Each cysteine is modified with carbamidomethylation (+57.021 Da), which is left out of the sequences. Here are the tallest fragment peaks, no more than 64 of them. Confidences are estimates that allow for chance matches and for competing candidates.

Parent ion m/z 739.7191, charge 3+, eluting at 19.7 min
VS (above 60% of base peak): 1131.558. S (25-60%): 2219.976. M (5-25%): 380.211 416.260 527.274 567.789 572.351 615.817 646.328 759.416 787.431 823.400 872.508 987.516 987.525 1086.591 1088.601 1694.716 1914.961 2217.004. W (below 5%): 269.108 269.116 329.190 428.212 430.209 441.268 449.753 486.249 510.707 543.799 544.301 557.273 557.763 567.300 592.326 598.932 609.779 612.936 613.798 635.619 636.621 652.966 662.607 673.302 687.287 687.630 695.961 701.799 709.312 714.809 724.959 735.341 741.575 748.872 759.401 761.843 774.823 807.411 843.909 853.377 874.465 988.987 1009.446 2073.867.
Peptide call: GRFDAVLLDVPCSNTGVIQR
Match probability: 99%
Modified residues: only the fixed ones; Formula: C95H157N29O30S; Theoretical neutral mass: 2216.1372 Da; Mass error: -0.8 ppm; Protein's organism: Akkermansia muciniphila; Precursor neutral mass: 2216.135 Da; Order not fixed by the main ion series: G1-V6, N14-T15, G16-V17, Q19-R20
Peak annotations:
* 1131.558 = y10
* 987.525 = b9
* 872.508 = b8
* 759.416 = b7
* 823.400 = b15 2+
* 646.328 = b6
* 572.351 = y5
* 787.431 = y7
* 416.260 = y3
* 1086.591 = b10
* 380.211 = b7 2+
* 615.817 = y11 2+
* 1914.961 = b18
* 557.763 = y10-NH3 2+
* 441.268 = internal VLLD
* 874.465 = y8
* 557.273 = y10-H2O 2+
* 592.326 = b11 2+
* 543.799 = b10 2+

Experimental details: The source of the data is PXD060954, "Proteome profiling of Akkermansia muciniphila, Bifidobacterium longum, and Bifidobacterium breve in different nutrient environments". The sample originates from Akkermansia muciniphila ATCC BAA-835. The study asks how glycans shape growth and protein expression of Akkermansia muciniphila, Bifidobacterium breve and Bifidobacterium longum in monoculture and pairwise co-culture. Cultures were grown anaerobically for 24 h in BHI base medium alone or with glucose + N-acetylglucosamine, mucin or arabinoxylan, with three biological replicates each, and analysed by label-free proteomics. Sample conditions: strain: ATCC BAA-835; treatment: monoculture; medium: BHI base medium; material: cell pellet; time: 24 h. Digestion of the proteins employed trypsin. Run on timsTOF Pro.